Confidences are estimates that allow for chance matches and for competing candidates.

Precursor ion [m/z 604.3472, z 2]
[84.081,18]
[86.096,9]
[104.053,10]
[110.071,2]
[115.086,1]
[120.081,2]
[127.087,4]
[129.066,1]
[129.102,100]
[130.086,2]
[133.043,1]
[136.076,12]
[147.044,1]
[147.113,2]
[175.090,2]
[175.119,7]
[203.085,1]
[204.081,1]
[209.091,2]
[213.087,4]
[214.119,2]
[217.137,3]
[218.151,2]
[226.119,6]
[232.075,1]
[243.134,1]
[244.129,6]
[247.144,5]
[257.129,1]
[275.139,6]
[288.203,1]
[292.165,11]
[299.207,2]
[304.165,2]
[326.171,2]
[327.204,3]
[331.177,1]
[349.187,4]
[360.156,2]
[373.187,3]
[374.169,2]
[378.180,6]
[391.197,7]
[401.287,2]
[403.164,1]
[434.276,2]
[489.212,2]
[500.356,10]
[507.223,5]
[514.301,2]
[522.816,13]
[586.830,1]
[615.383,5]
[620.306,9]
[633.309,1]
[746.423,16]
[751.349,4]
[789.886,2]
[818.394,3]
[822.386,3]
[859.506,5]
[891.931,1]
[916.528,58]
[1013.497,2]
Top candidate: YKGIMDVLIR (confidence 0.99)
Mods: none
Elemental formula: C55H94N14O14S
Calculated monoisotopic mass: 1206.6795 Da
Error: +0.3 ppm
Share of listed intensity explained: 47%
Cleavages seen: 9 of 9
Measured neutral mass: 1206.680 Da
Stretches of unproven order: none
Peaks accounted for:
ion	m/z
y1	175.119
y2	288.203
y3	401.287
y4	500.356
y5	615.383
y6	746.423
y7	859.506
y8	916.528
y9++	522.816
b2	292.165
b3	349.187
y9-NH3++	514.301
b2-NH3	275.139
b3-H2O	331.177
int KGI	299.207
int IMD	360.156
imm K-NH3	84.081
imm L/I	86.096
imm M	104.053
imm Y	136.076

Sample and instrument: Sample source (organism): Caenorhabditis elegans. Sample details: material: whole animals, neuronal proteins labelled by TurboID; genotype: pkc-1(nj3) loss of function; pan-neuronal TurboID; time: young adult; extract: streptavidin-enriched proteins, total peptides. The digestion used trypsin. Run on Q Exactive HF, fragmented with HCD.